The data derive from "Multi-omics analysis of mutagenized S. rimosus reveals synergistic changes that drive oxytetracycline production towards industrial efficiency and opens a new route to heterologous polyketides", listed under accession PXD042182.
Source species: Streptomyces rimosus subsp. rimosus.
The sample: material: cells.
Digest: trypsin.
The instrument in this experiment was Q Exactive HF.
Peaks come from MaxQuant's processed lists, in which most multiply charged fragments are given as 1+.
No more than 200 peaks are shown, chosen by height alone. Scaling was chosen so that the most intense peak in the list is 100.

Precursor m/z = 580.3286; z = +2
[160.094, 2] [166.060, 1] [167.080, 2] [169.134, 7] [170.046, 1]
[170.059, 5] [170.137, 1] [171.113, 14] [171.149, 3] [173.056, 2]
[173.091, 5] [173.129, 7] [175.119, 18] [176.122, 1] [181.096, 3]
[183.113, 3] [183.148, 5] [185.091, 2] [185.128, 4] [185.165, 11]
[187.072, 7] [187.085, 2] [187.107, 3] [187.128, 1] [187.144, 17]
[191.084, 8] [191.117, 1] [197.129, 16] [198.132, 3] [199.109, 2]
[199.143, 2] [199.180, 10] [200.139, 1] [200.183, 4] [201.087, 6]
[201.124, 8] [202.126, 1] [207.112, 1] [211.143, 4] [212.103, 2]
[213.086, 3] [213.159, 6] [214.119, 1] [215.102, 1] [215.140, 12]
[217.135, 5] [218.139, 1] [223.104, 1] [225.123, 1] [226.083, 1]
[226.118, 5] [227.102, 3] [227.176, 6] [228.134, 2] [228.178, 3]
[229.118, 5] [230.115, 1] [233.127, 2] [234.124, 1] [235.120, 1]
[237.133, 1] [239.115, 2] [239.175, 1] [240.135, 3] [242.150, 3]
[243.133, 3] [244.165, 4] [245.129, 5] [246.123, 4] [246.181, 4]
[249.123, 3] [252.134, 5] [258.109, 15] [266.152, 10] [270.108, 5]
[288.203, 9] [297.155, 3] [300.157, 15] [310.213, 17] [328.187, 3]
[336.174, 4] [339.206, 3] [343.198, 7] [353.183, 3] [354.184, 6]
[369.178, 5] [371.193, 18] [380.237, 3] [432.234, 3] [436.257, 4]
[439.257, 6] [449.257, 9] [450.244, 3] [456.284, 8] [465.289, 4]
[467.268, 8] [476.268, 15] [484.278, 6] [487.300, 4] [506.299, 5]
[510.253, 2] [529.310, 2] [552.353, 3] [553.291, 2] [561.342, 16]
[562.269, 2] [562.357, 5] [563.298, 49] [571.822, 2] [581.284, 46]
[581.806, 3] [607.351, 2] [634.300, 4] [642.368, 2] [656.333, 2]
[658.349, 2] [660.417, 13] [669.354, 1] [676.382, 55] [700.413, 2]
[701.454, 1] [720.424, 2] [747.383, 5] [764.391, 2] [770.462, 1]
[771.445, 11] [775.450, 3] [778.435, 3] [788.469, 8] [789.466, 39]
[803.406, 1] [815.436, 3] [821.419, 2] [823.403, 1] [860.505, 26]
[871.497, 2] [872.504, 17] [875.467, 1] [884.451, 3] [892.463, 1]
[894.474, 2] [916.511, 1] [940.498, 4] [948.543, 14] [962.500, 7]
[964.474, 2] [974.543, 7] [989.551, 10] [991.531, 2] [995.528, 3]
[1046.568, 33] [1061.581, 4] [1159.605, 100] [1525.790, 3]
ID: IGEALLSGMIR
Conf.: high
Mods: none
Precursor mass error: -0.4 ppm
Matched intensity: 33%
Backbone bonds with an ion: 9 of 10
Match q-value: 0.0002
Species: Streptomyces rimosus
Precursor neutral mass: 1158.643 Da
Peaks accounted for: b(2) (171.113); y(1) (175.119); y(1) 13C (176.122); internal GEA (258.109); y(2) (288.203); b(3) (300.157); a(4) (343.198); b(4)-H2O (353.183); b(4) (371.193); a(5) (456.284); y(4) (476.268); b(5) (484.278); y(5) (563.298); precursor-NH3++ (571.822); y(6) (676.382); y(7) (789.466); y(8) (860.505); y(9) (989.551); y(10) (1046.568)